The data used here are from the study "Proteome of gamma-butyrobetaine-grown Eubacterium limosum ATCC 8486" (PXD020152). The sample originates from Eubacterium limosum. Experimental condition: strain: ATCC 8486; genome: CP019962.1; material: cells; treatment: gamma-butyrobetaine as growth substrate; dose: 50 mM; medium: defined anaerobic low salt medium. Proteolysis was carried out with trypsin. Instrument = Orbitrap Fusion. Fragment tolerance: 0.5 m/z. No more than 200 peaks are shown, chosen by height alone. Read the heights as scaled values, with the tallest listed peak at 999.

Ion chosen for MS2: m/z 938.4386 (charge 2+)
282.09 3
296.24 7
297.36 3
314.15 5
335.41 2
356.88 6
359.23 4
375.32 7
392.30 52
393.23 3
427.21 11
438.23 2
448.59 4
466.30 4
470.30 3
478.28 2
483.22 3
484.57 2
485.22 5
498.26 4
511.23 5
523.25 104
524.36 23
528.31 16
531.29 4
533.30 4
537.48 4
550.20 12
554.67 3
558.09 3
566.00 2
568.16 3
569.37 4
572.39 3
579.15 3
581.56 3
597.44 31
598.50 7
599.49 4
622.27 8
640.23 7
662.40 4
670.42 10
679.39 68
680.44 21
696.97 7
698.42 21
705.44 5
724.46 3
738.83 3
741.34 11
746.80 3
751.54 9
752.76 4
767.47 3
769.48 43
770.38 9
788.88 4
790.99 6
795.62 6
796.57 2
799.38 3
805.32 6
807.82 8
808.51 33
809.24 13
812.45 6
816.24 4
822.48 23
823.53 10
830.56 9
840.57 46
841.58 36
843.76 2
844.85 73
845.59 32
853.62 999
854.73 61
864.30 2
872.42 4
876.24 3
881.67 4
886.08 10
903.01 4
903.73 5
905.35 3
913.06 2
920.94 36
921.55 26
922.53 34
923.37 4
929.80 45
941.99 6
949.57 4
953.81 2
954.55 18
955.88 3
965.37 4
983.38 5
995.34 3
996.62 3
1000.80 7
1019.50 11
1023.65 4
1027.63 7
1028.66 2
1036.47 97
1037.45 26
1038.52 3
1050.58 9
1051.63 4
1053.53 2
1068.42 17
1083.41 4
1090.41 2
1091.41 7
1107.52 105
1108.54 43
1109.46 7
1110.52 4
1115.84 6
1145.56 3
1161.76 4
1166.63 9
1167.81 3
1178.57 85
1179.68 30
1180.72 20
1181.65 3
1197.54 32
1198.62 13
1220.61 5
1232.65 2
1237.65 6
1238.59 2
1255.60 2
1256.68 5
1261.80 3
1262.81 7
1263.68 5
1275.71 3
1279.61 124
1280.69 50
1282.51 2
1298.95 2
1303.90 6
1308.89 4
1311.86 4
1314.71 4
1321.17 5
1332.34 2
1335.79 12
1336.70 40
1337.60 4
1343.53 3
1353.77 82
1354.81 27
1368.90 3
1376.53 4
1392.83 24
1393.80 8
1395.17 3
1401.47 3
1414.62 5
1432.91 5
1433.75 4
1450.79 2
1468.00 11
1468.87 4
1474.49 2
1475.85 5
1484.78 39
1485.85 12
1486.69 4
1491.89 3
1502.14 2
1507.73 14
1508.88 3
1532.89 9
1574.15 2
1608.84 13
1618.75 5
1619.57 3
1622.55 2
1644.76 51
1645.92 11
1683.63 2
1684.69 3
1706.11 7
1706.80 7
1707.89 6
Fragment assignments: y3 392.30 | y4 523.25 | y6 679.39 | y7 808.51 | y8 922.53 | y9 1036.47 | y10 1107.52 | y11 1178.57 | y12 1279.61 | y13 1392.83 | y16++ 853.62 | b6 597.44 | b7 698.42 | b8 769.48 | b9 840.57 | b12 1197.54 | b14 1353.77 | b15 1484.78 | b16 1644.76 | b9-H2O 822.48 | b14-NH3 1336.70 | y3 M+1 393.23 | y4 M+1 524.36 | b6 M+1 598.50 | b8 M+1 770.38 | b9-H2O M+1 823.53 | y8 M+1 923.37 | y9 M+1 1037.45 | y10 M+1 1108.54 | b12 M+1 1198.62 | y12 M+1 1280.69 | b14-NH3 M+1 1337.60 | b14 M+1 1354.81 | y13 M+1 1393.80 | b15 M+1 1485.85 | b16 M+1 1645.92
Rank 1: AVPTDITAANNEGVMC[Carbamidomethyl]GR
Probability: 99%
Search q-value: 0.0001